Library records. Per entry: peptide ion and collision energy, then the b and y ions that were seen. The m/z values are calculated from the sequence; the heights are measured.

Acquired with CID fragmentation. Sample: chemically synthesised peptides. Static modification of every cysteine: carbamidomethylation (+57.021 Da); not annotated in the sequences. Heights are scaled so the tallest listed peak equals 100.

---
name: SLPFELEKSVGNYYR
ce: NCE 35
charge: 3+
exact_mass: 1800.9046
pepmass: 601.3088
mz: [175.119,201.123,251.126,298.176,308.148,338.182,386.193,429.709,445.245,472.758,493.756,501.246,516.274,558.278,565.808,574.287,594.319,614.820,615.289,651.340,672.310,679.341,687.371,732.872,752.875,771.378,801.402,814.404,816.414,857.944,858.410,944.509,986.505,1031.541,1130.609,1187.631]
intensity: [0.17,6.69,4.32,0.27,0.36,2.11,0.65,0.27,0.48,0.64,1.22,1.75,3.12,5.24,5.45,1.35,0.88,7.67,7.67,0.84,25.27,1.19,0.84,2.94,3.06,1.51,100.00,0.67,1.53,0.20,1.71,0.45,0.03,1.19,0.37,0.06]
ann: ["y1","b2","y3++","b3","y4++","y2","y6++","y7++","b4","b8++","y8++","y3","b9++","y9++","b10++","b5","b11++","y10++","y4","b12++","y5","y11++","b6","b13++","y12++","y6","y13++","b14++","b7","y14++","y7","b8","y8","b9","b10","b11"]

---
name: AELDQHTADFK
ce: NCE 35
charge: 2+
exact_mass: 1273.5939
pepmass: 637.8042
mz: [201.087,291.150,294.181,314.171,359.680,398.185,409.208,423.709,429.198,433.704,480.245,481.222,491.217,537.764,557.257,581.293,602.286,694.315,718.352,795.363,846.410,866.400,961.437,981.427,1074.521,1128.496,1203.564]
intensity: [5.17,0.02,58.20,2.17,0.48,0.07,5.43,2.23,5.01,0.10,6.84,6.71,0.27,56.45,2.63,18.02,6.69,10.42,18.21,7.77,13.13,7.08,18.09,100.00,10.33,9.56,0.06]
ann: ["b2","y5++","y2","b3","y6++","b7++","y3","y7++","b4","b8++","y4","y8++","b9++","y9++","b5","y5","y10++","b6","y6","b7","y7","b8","y8","b9","y9","b10","y10"]

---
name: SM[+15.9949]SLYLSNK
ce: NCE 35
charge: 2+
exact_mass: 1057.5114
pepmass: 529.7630
mz: [235.075,261.156,312.671,322.107,348.188,369.213,412.729,435.191,461.272,486.247,598.254,624.335,711.338,737.419,798.370,824.451,912.413,971.487]
intensity: [20.95,4.12,0.11,6.46,23.99,0.12,0.52,7.37,17.22,5.22,7.29,35.84,11.52,15.67,2.71,100.00,2.10,0.09]
ann: ["b2","y2","y5++","b3","y3","y6++","y7++","b4","y4","y8++","b5","y5","b6","y6","b7","y7","b8","y8"]

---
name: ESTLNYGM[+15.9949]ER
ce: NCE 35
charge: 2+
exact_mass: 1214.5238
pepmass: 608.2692
mz: [175.119,217.082,304.162,318.130,336.145,393.166,431.214,449.708,451.197,500.232,508.218,543.748,545.257,671.282,708.320,765.341,785.325,898.409,912.377,999.456,1041.419,1086.488]
intensity: [1.13,0.52,9.01,3.04,0.19,2.50,4.42,7.06,7.66,21.86,100.00,3.21,6.78,66.99,5.82,0.57,74.46,8.89,0.78,4.94,1.62,0.08]
ann: ["y1","b2","y2","b3","y5++","y6++","b4","y7++","y3","y8++","y4","y9++","b5","y5","b6","b7","y6","y7","b8","y8","b9","y9"]

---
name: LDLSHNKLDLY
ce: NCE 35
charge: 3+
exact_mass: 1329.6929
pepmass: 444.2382
mz: [182.081,229.118,283.650,295.165,326.189,340.672,342.202,383.211,404.719,410.192,429.234,451.740,461.261,495.256,518.775,523.276,551.798,566.293,575.317,609.312,651.371,680.336,765.414,808.431,902.473,921.515,989.505,1036.542]
intensity: [9.84,13.31,1.23,2.17,0.01,0.53,1.05,0.11,0.94,0.26,11.57,2.86,7.98,8.17,6.82,0.35,100.00,8.16,24.46,57.08,0.59,0.26,1.70,2.11,0.15,1.68,0.12,0.69]
ann: ["y1","b2","b5++","y2","y5++","b6++","b3","y6++","b7++","y3","b4","y7++","b8++","y8++","b9++","y4","y9++","b5","b10++","y10++","y5","b6","y6","b7","y7","b8","y8","b9"]

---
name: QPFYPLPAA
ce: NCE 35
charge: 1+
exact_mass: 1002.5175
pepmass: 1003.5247
mz: [371.229,373.187,468.282,536.250,631.345,633.303,746.387,778.413,843.440,875.466,914.477]
intensity: [1.72,2.05,91.31,30.18,48.66,6.26,100.00,33.57,7.93,7.84,49.73]
ann: ["y4","b3","y5","b4","y6","b5","b6","y7","b7","y8","b8"]

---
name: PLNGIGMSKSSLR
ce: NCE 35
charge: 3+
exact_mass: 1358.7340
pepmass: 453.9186
mz: [175.119,188.121,211.144,231.637,288.203,295.685,325.187,339.201,375.235,382.208,404.721,433.232,462.267,489.774,493.260,495.293,518.284,536.776,552.314,575.306,590.362,593.318,631.848,677.394,683.354,770.387,808.435,865.456,898.482,978.540,1035.562,1072.546]
intensity: [1.20,0.08,7.21,0.28,0.94,0.99,2.80,2.66,2.15,2.07,1.69,5.13,8.78,2.78,1.33,0.98,14.99,0.77,0.77,100.00,1.81,0.51,45.17,5.94,0.51,0.69,0.73,2.89,0.49,0.06,0.14,0.03]
ann: ["y1","y3++","b2","y4++","y2","y5++","b3","y6++","y3","b4","y7++","y8++","y4","y9++","b10++","b5","y10++","b11++","b6","y11++","y5","b12++","y12++","y6","b7","b8","y7","y8","b9","y9","y10","b11"]

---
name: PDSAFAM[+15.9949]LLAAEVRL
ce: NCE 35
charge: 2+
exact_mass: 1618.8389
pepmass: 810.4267
mz: [288.203,300.119,371.156,386.240,387.271,516.299,516.314,518.225,587.351,589.262,625.352,658.388,704.387,736.297,744.879,771.472,849.381,884.556,962.465,1031.592,1033.502,1102.629,1104.539,1233.582,1249.697,1320.734,1332.650,1407.766,1488.752,1522.793]
intensity: [14.95,6.92,8.70,0.73,37.40,47.44,47.44,14.03,72.80,12.68,2.54,100.00,10.57,23.35,46.41,54.59,18.15,35.64,34.96,38.01,34.33,60.64,27.20,19.25,35.11,7.28,13.93,7.63,0.18,1.19]
ann: ["y2","b3","b4","y7++","y3","y9++","y4","b5","y5","b6","y11++","y6","y13++","b7","b14++","y7","b8","y8","b9","y9","b10","y10","b11","b12","y11","y12","b13","y13","b14","y14"]

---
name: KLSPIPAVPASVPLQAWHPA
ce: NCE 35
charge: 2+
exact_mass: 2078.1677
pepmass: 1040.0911
mz: [324.167,329.218,426.271,510.246,531.321,539.355,553.293,581.283,629.382,636.408,637.338,707.445,709.342,722.391,749.953,770.917,785.472,806.513,822.426,827.459,875.986,878.511,903.566,919.478,919.502,947.041,974.603,976.044,995.567,1018.547,1061.635,1105.579,1160.704,1176.616,1257.757,1273.669,1370.841,1372.737,1443.774,1498.899,1540.827,1569.936,1653.911,1750.964,1756.016,1837.996,1893.074,1951.080]
intensity: [2.42,0.88,0.45,1.65,0.09,9.36,0.09,2.24,0.42,0.65,1.44,3.31,0.98,0.06,0.59,2.50,2.84,33.42,1.24,1.27,1.40,6.02,0.76,21.52,21.52,100.00,2.15,1.12,6.95,3.48,1.72,1.49,17.11,0.66,0.69,46.17,2.02,4.33,0.73,2.96,21.33,4.15,0.36,2.36,12.77,0.32,0.82,0.03]
ann: ["y3","b3","b4","y4","b11++","b5","y10++","y5","b13++","b6","y12++","b7","y6","y14++","b15++","y15++","b16++","b8","y7","y16++","y17++","b17++","b9","y8","y18++","b18++","b10","y19++","b19++","y9","b11","y10","b12","y11","b13","y12","b14","y13","y14","b15","y15","b16","y16","y17","b17","y18","b18","y19"]